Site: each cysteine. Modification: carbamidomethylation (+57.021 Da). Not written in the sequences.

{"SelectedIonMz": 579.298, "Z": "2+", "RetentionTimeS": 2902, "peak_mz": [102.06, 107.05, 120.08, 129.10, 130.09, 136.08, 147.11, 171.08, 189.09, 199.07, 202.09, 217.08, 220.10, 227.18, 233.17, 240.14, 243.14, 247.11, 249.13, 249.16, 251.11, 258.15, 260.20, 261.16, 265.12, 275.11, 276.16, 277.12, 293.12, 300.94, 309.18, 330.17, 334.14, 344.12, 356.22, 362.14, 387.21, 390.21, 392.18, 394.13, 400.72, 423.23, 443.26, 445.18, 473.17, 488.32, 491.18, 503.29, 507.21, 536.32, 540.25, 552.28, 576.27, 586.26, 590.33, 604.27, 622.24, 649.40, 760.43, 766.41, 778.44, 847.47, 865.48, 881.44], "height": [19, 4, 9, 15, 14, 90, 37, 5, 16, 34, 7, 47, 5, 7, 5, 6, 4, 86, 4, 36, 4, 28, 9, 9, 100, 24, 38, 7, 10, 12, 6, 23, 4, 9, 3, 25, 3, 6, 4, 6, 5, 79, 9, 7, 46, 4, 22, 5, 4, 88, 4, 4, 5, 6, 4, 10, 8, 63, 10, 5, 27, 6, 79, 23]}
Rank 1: EYSEILFEK 99%
Monoisotopic mass: 1156.5652 Da | Matched intensity: 75% | Backbone bonds with an ion: 7 of 8 | Protein match: 1,4-dihydroxy-2-naphthoyl-CoA synthase (menB, A0A2R8A3L4) | Protein positions: 10-18 | Observed mass: 1156.581 Da | Order not fixed by the main ion series: E1-Y2
Ion assignments:
- a2, 265.12
- immonium Y, 136.08
- y4, 536.32
- y3, 423.23
- y7, 865.48
- y5, 649.40
- internal-SE, 217.08
- y2, 276.16
- y1, 147.11
- internal-SE-H2O, 199.07
- y2-H2O, 258.15
- y6, 778.44
- b3-H2O, 362.14
- b2-H2O, 275.11
- internal-SEI, 330.17
- b4-H2O, 491.18
- a1, 102.06
- internal-SE-CO, 189.09
- y1-H2O, 129.10
- y1-NH3, 130.09
- b5-H2O, 604.27
- b2, 293.12
- y6-H2O, 760.43
- internal-LF, 261.16
- internal-SEIL, 443.26
- immonium F, 120.08
- internal-FE, 277.12
- internal-IL, 227.18
- internal-LFE, 390.21
- y7-H2O, 847.47
- internal-EILF, 503.29
- internal-LF-CO, 233.17
- internal-EI, 243.14
- internal-YS, 251.11
- internal-EIL, 356.22

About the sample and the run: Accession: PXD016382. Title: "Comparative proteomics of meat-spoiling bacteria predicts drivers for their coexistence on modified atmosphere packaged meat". Experimental condition: material: bacterial cells; medium: meat simulation medium; time: exponential growth phase. The protease used was trypsin. Setup: Q Exactive HF-X, HCD.